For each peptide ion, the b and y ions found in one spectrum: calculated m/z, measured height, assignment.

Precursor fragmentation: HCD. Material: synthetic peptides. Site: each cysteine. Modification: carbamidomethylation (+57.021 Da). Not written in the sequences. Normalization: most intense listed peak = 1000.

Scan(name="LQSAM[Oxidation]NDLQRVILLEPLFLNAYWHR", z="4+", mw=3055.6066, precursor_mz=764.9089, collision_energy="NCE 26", mz=[175.1190,242.1499,312.1779,329.1819,331.1639,366.6824,400.2191,423.7039,480.2459,498.2572,547.2545,553.7802,587.2877,636.8219,658.8486,661.3205,680.7229,693.3639,723.3699,749.9059,776.3243,779.9119,799.4461,806.4480,836.4539,837.4604,846.4006,870.9693,886.4722,892.9960,910.1512,919.4957,939.1619,959.4846,961.5056,976.0377,981.8481,1020.5807,1049.5719,1106.1139,1106.5530,1141.1521,1219.6371,1272.6365,1316.6898,1385.7206,1445.7324,1498.8046,1558.8165,1611.8887,1671.9005,1740.9313], intensity=[119,1000,133,140,31,24,17,82,114,180,11,137,44,135,745,260,30,125,99,169,28,103,49,94,141,151,560,180,88,52,123,54,837,308,54,52,40,11,14,10,225,16,57,19,486,18,100,13,32,22,28,22], annotation=["y1","b2","y2","b3","y4++","y5++","b4","y6++","y7++","y3","b5","y8++","b10++","b11++","y10++","y4","y16+++","b12++","y11++","b13++","b7","y12++","y19+++","b14++","y13++","y20+++","y6","b15++","y21+++","y14++","y22+++","b16++","y23+++","y7","b24+++","b17++","y24+++","y16++","b18++","b19++","y8","y18++","y9","b11","y10","b12","y11","b13","y12","b14","y13","b15"])

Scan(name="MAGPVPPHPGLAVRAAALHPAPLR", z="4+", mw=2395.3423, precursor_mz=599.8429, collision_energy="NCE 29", mz=[175.1190,203.0849,260.1064,277.1765,345.7059,357.1591,385.2558,456.2275,537.3265,553.3456,583.0128,615.3637,647.7147,680.7374,713.0884,732.0955,755.7745,756.9597,787.3920,797.4377,805.4861,853.9798,874.0156,874.5258,922.5419,971.0683], intensity=[25,47,29,59,11,9,26,36,52,92,117,64,1000,21,8,151,56,15,10,11,112,21,8,17,59,101], annotation=["y1","b2","b3","y5++","y6++","b4","y3","b5","y16+++","y5","y17+++","y18+++","y19+++","y20+++","y21+++","y22+++","y23+++","y15++","b8","b17++","y16++","b18++","y17++","y8","y18++","y19++"])

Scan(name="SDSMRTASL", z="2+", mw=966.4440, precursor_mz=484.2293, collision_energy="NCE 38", mz=[132.1019,203.0663,219.1339,290.0983,577.2399,749.3246,765.3923,836.3567,880.4193], intensity=[478,394,389,108,141,197,1000,136,190], annotation=["y1","b2","y2","b3","b5","b7","y7","b8","y8"])

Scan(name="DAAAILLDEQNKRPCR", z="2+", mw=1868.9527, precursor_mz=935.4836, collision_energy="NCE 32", mz=[175.1190,187.0713,258.1085,329.1456,432.2024,442.2296,544.2749,555.3137,588.3035,601.7884,658.3304,668.3978,714.8724,716.3984,771.4145,877.9702,958.4999,1087.5425,1438.7649], intensity=[113,64,288,467,282,237,1000,159,33,72,39,36,62,46,36,561,39,94,58], annotation=["y1","b2","b3","b4","y3","b5","y8++","b6","y4","y9++","y10++","b7","y11++","y5","y12++","y15++","y7","y8","b13"])

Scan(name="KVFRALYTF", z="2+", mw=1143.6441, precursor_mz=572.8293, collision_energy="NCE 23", mz=[166.0863,228.1707,267.1339,358.2343,430.1973,439.7660,490.2898,531.3401,602.3773,715.4614,770.4196,878.5247,917.4880,979.5724,1016.5564], intensity=[208,64,483,24,146,242,1000,38,26,272,31,441,398,177,399], annotation=["y1","b2","y2","b6++","y3","b7++","b8++","b4","b5","b6","y6","b7","y7","b8","y8"])

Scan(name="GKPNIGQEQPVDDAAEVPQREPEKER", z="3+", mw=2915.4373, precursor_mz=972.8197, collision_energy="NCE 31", mz=[175.1190,186.1237,283.1765,284.1661,432.2565,510.3035,567.3250,584.8071,634.3413,658.3519,695.3835,734.3812,769.8997,824.4261,827.4132,884.9266,934.4609,952.4847,982.9872,1047.0165,1111.5378,1168.6069,1175.5671,1204.0779,1260.6199,1317.6414,1366.1677,1378.6598,1649.7766], intensity=[257,146,33,81,136,166,36,141,306,197,50,45,483,78,406,118,70,102,1000,168,281,48,76,736,176,40,87,48,32], annotation=["y1","b2","b3","b6++","y3","b5","b6","y9++","y10++","y5","b7","y12++","y13++","b8","y14++","y15++","y16++","b9","y17++","y18++","y19++","y9","y20++","y21++","y22++","y23++","y24++","b13","b16"])

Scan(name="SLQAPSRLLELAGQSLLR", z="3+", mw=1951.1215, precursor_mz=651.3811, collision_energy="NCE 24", mz=[175.1190,201.1234,288.2030,308.6925,329.1819,337.2032,370.7061,372.7218,400.2191,401.2871,427.2481,429.2638,483.7902,488.3191,493.7851,548.3115,604.8535,616.3777,640.3721,668.8828,673.3992,728.4357,732.9121,740.4050,744.4363,776.4281,776.9621,812.4807,832.9702,853.4890,857.5203,876.5099,889.5121,966.5731,986.5629,1095.6157,1099.6470,1208.6997,1279.7368,1336.7583], intensity=[59,230,59,17,242,13,8,31,229,45,49,80,76,141,26,335,430,115,301,56,929,22,25,14,401,34,1000,761,12,42,121,614,15,54,115,152,6,30,13,5], annotation=["y1","b2","y2","y5++","b3","y6++","b7++","y7++","b4","y3","b8++","y8++","b9++","y4","y9++","b10++","b11++","y5","b12++","b13++","y6","y13++","b14++","b7","y7","b15++","y14++","y15++","b16++","b8","y8","y16++","b17++","b9","y9","b10","y10","b11","b12","b13"])

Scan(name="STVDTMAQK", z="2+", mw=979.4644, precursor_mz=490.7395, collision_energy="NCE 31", mz=[147.1128,189.0870,275.1714,346.2085,477.2490,578.2966,693.3236,792.3920], intensity=[360,818,224,332,243,387,984,1000], annotation=["y1","b2","y2","y3","y4","y5","y6","y7"])